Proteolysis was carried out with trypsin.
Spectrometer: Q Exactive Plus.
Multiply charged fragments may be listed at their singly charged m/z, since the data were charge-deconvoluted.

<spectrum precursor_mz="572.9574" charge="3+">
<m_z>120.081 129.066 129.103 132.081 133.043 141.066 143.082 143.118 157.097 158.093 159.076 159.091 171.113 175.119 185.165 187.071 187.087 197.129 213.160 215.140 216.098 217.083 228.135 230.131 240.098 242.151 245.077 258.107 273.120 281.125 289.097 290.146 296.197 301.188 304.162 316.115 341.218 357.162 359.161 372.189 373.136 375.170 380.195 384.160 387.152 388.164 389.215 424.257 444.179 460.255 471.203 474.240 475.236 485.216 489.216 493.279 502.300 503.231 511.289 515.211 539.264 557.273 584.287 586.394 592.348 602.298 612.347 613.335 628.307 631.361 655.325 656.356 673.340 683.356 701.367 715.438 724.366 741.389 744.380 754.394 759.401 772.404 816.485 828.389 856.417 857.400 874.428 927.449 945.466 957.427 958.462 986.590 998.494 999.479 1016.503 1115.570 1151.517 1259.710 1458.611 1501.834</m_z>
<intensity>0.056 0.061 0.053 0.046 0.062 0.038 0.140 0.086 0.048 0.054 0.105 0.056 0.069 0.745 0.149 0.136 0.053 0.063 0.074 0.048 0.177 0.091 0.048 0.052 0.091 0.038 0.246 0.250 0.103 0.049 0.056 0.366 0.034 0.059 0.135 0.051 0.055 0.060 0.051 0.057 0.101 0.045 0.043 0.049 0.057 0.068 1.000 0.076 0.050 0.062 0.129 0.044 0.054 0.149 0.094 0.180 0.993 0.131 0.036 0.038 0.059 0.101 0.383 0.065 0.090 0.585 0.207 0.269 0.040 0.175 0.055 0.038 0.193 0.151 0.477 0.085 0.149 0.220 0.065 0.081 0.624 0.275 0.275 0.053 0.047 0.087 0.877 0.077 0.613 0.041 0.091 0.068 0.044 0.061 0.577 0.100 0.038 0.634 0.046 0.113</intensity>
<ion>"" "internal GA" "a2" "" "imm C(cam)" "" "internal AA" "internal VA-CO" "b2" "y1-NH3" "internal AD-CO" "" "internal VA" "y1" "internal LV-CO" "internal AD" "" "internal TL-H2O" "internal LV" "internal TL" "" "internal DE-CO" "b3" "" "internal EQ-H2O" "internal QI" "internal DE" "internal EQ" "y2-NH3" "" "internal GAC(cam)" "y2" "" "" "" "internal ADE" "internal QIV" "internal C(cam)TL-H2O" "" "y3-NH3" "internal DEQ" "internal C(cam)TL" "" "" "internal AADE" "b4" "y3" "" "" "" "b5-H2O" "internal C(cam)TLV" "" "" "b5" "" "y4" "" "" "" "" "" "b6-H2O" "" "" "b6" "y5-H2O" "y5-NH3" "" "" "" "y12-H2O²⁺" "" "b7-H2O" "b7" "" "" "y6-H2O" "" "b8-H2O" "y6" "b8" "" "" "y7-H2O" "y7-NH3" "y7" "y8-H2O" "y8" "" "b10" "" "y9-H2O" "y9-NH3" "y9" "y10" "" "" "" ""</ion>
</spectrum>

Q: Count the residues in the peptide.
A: The peptide has 16 residues.

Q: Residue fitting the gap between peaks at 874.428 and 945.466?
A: The match is alanine (A): gap 71.038, residue mass 71.037.

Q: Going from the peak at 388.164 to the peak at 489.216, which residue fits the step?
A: A residue mass of 101.048, that of threonine (T), matches the observed gap of 101.052.

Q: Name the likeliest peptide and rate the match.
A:
* VGAC(cam)TLVAADEQIVDR (99%)

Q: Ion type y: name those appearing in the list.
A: y1, y2, y3, y4, y6, y7, y8, y9 and y10.

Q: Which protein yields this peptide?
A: Aminotransferase (HWQ14_19620, A0A7H8UIM2), residues 255 to 270.